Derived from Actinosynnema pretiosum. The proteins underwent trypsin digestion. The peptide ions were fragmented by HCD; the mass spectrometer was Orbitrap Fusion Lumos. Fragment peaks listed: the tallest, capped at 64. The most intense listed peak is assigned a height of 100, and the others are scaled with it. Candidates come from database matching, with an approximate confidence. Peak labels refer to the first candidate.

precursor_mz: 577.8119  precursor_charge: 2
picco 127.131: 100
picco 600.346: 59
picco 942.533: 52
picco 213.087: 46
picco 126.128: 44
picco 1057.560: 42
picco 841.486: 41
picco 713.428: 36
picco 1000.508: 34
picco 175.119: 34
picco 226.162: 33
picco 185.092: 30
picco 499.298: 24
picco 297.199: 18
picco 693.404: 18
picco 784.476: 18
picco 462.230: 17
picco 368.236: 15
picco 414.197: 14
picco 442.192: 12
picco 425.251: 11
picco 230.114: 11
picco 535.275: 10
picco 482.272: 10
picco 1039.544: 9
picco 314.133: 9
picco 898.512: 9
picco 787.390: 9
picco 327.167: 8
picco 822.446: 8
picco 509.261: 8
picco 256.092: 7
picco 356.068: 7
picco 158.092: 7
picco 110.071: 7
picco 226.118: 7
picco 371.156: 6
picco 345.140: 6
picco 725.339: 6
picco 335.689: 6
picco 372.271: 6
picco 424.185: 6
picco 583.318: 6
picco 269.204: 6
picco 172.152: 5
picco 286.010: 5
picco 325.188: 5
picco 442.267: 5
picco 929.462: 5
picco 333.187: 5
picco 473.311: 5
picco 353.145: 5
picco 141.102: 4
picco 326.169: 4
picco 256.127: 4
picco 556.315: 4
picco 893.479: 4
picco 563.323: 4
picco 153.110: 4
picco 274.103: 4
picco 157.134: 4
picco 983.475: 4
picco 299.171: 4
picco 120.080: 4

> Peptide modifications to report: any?
No.

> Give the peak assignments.
175.12 y1, 499.30 y5, 600.35 y6, 713.43 y7, 841.49 y9, 942.53 y10, 1057.56 y11, 213.09 b2, 314.13 b3, 371.16 b4, 442.19 b5, 158.09 y1-NH3, 425.25 y4-NH3, 482.27 y5-NH3, 583.32 y6-NH3, 1039.54 y11-H2O, 353.15 b4-H2O, 424.19 b5-H2O, 185.09 a2, 414.20 a5, 226.12 int(GPA), 230.11 int(TGA), 256.09 int(DTG-H2O), 256.13 int(TGP), 274.10 int(DTG), 325.19 int(GPAV), 327.17 int(TGPA), 345.14 int(DTGA)

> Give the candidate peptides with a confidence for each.
PDTGAITGPAVR
Est. probability: 99%
Also possible: none